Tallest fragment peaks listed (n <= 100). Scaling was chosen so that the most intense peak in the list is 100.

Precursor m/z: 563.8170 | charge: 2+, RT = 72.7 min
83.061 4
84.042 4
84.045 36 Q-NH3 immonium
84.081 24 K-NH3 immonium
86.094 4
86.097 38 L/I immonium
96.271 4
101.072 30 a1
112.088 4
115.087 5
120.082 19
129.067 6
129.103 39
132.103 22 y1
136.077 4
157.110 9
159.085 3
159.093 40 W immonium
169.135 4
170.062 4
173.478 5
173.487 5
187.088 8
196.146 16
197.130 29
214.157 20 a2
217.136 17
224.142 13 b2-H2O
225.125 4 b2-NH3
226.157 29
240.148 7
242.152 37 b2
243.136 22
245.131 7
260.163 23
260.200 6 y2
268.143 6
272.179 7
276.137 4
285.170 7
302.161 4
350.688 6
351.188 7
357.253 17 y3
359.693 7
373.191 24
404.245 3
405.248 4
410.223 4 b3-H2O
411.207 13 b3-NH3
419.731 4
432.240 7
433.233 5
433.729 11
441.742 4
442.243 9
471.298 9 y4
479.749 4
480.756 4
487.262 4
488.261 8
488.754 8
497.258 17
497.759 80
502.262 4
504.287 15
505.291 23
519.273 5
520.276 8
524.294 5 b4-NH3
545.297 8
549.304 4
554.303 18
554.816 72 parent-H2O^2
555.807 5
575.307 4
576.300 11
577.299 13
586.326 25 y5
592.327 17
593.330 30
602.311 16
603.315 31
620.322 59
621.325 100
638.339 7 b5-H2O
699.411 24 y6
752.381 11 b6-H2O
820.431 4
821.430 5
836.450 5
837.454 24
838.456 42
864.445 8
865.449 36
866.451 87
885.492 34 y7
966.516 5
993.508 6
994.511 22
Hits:
1. QLWLDNPKI [99%]
Theoretical neutral mass: 1125.6182 Da; Error: +1.1 ppm; Cleavages seen: 7 of 8; Organism: Homo sapiens; Measured neutral mass: 1125.619 Da
Probably co-isolated: RQFSTPFQL [z=2] - y2 = 260.163; b2 = 285.170; b3 = 432.240; y4 = 504.287; b4 = 519.273; b5 = 620.322; b7 = 864.445

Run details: Source organism: Homo sapiens. Sample conditions: run type: fraction series; strain: SK-N-MC expressing HLA-A*02:01; material: cells; health: Ewing sarcoma; treatment: interferon gamma; dose: 100 IU/mL; time: 24 h; extract: HLA class I peptides (bb7.2 immunoprecipitation); fraction: 6. The analysis was done without digesting the sample with a protease. These are HCD spectra acquired on Orbitrap Fusion.